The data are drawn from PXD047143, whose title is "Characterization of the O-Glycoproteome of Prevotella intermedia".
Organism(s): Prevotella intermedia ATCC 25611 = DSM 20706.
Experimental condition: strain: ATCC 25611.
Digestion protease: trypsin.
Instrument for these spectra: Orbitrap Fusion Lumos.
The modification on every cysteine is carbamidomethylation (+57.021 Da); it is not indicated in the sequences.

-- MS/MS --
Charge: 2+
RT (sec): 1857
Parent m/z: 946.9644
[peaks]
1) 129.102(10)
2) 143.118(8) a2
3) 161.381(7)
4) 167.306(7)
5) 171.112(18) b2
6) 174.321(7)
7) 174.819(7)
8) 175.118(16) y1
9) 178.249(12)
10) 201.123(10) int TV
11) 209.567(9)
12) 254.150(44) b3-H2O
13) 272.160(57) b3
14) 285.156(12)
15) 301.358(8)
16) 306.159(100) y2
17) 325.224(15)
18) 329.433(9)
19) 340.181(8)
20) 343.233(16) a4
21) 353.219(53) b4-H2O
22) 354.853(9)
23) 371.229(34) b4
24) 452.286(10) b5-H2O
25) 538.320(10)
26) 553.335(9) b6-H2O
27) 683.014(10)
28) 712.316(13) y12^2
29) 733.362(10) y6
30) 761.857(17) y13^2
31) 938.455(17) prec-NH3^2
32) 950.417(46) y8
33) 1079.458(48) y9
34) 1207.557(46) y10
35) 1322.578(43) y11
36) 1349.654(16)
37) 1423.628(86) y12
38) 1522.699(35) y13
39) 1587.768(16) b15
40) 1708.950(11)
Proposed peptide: VATVVTDKEGCAQLDMR
Certainty: high
Not ruled out: none in contention
Modifications: only the fixed ones
Mass error: +0.6 ppm
Intensity explained: 82%
Bonds covered: 11 of 16
Neutral mass: 1891.914 Da
Stretches of unproven order: V1-A2, G10-C11, A12-D15